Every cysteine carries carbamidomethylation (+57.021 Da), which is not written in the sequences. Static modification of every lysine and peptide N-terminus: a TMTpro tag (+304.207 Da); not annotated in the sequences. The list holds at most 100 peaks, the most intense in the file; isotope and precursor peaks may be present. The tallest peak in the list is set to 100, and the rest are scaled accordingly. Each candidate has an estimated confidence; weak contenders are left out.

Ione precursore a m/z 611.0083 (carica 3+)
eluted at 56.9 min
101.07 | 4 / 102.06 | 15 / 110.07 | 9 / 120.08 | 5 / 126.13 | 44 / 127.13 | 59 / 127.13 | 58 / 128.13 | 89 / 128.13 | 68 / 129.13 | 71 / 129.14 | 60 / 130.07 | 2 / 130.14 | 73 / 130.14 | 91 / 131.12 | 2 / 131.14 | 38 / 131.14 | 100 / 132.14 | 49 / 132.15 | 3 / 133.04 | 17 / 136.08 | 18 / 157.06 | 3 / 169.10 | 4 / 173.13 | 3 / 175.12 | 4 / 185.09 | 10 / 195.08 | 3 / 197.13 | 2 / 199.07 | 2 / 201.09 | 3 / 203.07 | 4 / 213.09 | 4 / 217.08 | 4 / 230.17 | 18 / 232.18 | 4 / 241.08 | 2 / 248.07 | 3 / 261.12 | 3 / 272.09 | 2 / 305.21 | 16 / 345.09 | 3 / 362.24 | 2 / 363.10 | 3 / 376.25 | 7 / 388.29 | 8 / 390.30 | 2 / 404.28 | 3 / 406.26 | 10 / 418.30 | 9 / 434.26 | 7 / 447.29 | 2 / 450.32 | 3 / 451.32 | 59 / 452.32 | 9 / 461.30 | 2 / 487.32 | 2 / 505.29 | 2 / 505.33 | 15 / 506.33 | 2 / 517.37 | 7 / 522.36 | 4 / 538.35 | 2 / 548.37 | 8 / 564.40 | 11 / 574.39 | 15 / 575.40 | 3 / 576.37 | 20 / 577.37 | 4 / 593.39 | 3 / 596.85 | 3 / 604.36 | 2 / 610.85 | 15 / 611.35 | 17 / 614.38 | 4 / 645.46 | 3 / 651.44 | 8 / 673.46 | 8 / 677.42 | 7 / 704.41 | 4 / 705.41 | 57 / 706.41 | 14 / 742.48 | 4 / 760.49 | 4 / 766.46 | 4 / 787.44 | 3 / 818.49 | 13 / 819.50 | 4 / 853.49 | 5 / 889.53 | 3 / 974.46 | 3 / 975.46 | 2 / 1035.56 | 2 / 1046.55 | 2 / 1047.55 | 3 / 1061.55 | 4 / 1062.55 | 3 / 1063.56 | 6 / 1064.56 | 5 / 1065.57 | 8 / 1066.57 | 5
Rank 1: TVAEICSDSLK
Estimated probability: 99%
Theoretical neutral mass: 1830.0054 Da
Error: -1.3 ppm
Matched intensity: 79%
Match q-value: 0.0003
Measured neutral mass: 1830.003 Da
Assigned peaks:
- 451.32: y1
- 564.40: y2
- 651.44: y3
- 766.46: y4
- 853.49: y5
- 406.26: b1
- 505.33: b2
- 576.37: b3
- 705.41: b4
- 818.49: b5
- 1065.57: b7
- 487.32: b2-H2O
- 1047.55: b7-H2O
- 548.37: a3
- 677.42: a4
- 345.09: internal-CSD-H2O
- 363.10: internal-CSD
- 102.06: imm(E)
- 133.04: imm(C(cam))
- 305.21: cleaved tag
- 126.13: reporter ion
- 127.13: reporter ion
- 127.13: reporter ion
- 128.13: reporter ion
- 128.13: reporter ion
- 129.13: reporter ion
- 129.14: reporter ion
- 130.14: reporter ion
- 130.14: reporter ion
- 131.14: reporter ion
- 131.14: reporter ion
- 132.14: reporter ion
- 132.15: reporter ion
- 452.32: y1 M+1
- 506.33: b2 M+1
- 577.37: b3 M+1
- 706.41: b4 M+1
- 819.50: b5 M+1
- 1066.57: b7 M+1

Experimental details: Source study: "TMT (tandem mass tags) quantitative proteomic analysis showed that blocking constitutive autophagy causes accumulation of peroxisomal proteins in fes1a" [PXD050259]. Sample organism: Arabidopsis thaliana. Recorded for this sample: material: seedlings; medium: MS solid medium. The protease used was trypsin. MS2 spectra: HCD, acquired on Q Exactive HF.